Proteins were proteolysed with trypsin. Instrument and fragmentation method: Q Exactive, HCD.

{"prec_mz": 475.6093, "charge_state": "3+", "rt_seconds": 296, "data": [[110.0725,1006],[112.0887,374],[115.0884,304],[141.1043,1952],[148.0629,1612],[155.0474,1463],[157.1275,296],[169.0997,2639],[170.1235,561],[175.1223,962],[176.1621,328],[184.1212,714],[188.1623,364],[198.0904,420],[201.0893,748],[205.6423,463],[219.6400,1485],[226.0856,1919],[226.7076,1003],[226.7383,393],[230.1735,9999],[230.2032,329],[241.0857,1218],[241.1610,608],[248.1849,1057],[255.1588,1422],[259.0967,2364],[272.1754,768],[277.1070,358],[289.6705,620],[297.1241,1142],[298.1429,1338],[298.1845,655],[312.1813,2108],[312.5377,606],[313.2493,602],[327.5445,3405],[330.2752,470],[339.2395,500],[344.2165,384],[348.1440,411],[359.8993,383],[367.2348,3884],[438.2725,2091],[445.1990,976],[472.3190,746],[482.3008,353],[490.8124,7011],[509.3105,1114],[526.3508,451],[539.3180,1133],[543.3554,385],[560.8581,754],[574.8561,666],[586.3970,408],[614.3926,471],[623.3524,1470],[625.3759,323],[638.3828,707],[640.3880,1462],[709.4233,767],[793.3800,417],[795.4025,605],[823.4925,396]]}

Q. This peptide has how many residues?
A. Residues: 9.

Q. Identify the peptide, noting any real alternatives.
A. [TMT6plex]-HAANK[TMT6plex]PAEE (0.99)

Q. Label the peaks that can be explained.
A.
110.0725 → Imm-H
141.1043 → int. PA-CO
148.0629 → y1+
169.0997 → int. PA
184.1212 → b1++
201.0893 → int. AE
219.6400 → b2++
230.1735 → tag ion
255.1588 → b3++
259.0967 → y2-H2O+
277.1070 → y2+
298.1429 → int. PAE
312.1813 → b4++
339.2395 → a1+
348.1440 → y3+
367.2348 → b1+
438.2725 → b2+
445.1990 → y4+
472.3190 → int. NK[TMT6plex]
482.3008 → b5-NH3++
490.8124 → b5++
509.3105 → b3+
543.3554 → int. ANK[TMT6plex]
574.8561 → b7++
614.3926 → int. AANK[TMT6plex]
623.3524 → b4+

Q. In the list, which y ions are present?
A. y1, y2, y3 and y4.

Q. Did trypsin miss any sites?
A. No missed sites.

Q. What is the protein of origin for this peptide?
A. Two-on-two hemoglobin-3 (GLB3, Q67XG0), residues 167 to 175 (other genes whose proteins hold it: 1).